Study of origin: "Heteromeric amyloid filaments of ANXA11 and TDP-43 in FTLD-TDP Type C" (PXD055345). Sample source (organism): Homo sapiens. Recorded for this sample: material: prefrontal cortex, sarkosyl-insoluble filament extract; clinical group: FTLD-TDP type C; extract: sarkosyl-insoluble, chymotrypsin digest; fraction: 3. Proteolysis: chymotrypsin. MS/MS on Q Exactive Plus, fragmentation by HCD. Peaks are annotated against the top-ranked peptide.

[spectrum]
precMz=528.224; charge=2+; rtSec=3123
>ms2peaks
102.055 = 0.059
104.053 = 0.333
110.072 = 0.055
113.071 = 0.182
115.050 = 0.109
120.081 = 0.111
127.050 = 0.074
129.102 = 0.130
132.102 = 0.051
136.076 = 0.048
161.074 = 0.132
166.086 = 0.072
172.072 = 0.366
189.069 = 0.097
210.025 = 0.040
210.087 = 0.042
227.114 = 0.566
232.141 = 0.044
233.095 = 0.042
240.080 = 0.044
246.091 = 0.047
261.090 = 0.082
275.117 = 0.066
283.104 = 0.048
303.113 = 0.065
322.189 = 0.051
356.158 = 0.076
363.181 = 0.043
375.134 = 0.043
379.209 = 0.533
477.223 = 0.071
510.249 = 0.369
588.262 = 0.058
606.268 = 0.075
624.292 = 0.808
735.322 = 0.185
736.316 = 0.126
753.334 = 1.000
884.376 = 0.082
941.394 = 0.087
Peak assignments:
- E immonium, 102.055
- M immonium, 104.053
- b2, 115.050
- F immonium, 120.081
- GM-CO internal, 161.074
- y1, 166.086
- b3, 172.072
- GM internal, 189.069
- ME-CO internal, 233.095
- NM internal, 246.091
- ME internal, 261.090
- a4, 275.117
- b4, 303.113
- y2, 322.189
- MEN internal, 375.134
- y3, 379.209
- y4, 510.249
- y5, 624.292
- y6-H2O, 735.322
- y6, 753.334
- y7, 884.376
- y8, 941.394
Peptide call: GGGMENMGRF
ID confidence: confident
Modified residues: none
Share of listed intensity explained: 73%
Backbone bonds with an ion: 8 of 9
Protein's organism: Homo sapiens
Observed mass: 1054.433 Da
Residues the ladder does not order: none